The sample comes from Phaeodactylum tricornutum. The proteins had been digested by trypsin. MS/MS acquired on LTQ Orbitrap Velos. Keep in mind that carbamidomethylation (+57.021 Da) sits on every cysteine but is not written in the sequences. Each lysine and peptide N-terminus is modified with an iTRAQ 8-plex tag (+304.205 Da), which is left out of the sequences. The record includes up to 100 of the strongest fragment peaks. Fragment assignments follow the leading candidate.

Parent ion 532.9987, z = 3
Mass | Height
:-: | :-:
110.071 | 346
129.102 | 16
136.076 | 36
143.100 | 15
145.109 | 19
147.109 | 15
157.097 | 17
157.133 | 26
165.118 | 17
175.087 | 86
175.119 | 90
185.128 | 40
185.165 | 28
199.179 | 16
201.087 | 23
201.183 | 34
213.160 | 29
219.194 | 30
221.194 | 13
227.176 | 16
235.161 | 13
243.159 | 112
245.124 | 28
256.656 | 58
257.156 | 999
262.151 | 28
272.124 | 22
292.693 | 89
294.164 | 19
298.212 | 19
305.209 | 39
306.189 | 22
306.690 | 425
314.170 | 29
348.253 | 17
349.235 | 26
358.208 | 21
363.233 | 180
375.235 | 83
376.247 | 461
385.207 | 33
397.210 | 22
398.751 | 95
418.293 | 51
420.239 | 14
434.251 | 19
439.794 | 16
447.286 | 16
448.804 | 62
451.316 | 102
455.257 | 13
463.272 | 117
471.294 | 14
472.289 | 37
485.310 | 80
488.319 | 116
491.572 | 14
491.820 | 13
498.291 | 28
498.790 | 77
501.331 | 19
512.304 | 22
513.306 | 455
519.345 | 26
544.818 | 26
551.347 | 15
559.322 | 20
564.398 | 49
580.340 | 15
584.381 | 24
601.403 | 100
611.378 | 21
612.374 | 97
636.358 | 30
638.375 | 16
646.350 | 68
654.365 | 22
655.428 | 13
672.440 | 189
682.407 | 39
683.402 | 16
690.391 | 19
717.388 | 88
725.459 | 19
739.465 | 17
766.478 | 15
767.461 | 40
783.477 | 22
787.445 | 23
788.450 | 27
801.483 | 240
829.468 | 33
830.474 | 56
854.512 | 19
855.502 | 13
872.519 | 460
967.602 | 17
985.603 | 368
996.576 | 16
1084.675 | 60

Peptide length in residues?
Residue count: 12.

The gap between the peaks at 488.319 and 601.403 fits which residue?
Gap of 113.084 observed, consistent with residue mass 113.084 for leucine or isoleucine (L/I).

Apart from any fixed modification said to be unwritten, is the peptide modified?
Negative.

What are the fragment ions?
110.071 is immonium H; 157.133 is int(LA-CO); 175.119 is y1; 185.128 is int(LA); 185.165 is int(VL-CO); 199.179 is int(LL-CO); 201.087 is int(AE); 213.160 is int(VL); 227.176 is int(LL); 245.124 is y2-NH3; 257.156 is b2++; 262.151 is y2; 272.124 is int(AEA); 292.693 is y5-NH3++; 298.212 is int(ALL); 306.690 is b3++; 314.170 is int(LAE); 348.253 is a1; 358.208 is y3-NH3; 363.233 is b4++; 375.235 is y3; 376.247 is b1; 385.207 is int(LAEA); 398.751 is b5++; 463.272 is b6++; 471.294 is y4-NH3; 485.310 is a2; 488.319 is y4; 498.790 is b7++; 513.306 is b2; 584.381 is a3; 601.403 is y5; 612.374 is b3; 672.440 is y6; 725.459 is b4; 783.477 is y7-H2O; 801.483 is y7; 854.512 is y8-H2O; 855.502 is y8-NH3; 872.519 is y8; 967.602 is y9-H2O; 985.603 is y9; 996.576 is b7; 1084.675 is y10

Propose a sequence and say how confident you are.
AHVLAEALLLSR
Confidence: 99%
Other candidates: none close

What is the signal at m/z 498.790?
m/z 498.790 represents b7++, namely the first 7 residues (AHVLAEA), charge 2+.

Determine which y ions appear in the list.
y1, y2, y3, y4, y5, y6, y7, y8, y9 and y10.

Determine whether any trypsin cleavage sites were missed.
No site was missed.

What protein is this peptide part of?
TATA-binding protein interacting (TIP20) domain-containing protein (PTTT1_LOCUS8438, A0A8J9X1Z0), residues 928 to 939.